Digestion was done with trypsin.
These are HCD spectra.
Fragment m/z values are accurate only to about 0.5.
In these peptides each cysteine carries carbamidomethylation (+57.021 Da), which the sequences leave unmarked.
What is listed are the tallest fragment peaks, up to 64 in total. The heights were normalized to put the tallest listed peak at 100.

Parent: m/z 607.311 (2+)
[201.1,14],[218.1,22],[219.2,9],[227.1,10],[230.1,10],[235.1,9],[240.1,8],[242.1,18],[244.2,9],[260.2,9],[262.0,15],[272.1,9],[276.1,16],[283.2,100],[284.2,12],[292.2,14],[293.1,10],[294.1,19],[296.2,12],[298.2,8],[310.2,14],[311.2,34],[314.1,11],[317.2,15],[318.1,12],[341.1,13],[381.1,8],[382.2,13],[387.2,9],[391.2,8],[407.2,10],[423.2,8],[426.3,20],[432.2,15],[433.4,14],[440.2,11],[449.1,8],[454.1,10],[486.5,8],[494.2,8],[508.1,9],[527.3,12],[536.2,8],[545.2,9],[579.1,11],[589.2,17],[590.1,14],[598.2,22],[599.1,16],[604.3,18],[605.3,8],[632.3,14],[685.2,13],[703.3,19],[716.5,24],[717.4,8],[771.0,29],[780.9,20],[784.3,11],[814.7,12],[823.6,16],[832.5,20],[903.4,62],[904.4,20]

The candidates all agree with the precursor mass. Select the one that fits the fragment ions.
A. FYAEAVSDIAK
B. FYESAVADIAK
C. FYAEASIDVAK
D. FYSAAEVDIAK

C: FYAEASIDVAK. The number of matched b and y ions is 8 for A, 6 for B, 10 for C and 4 for D.

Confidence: 99%
Interpreted peaks: y2 at 218.1 | y3 at 317.2 | y4 at 432.2 | y5 at 545.2 | y6 at 632.3 | y7 at 703.3 | y8 at 832.5 | y9 at 903.4 | b2 at 311.2 | b3 at 382.2 | y2-17 at 201.1 | a2 at 283.2 | prec-18^2 at 598.2 | y9 isotope at 904.4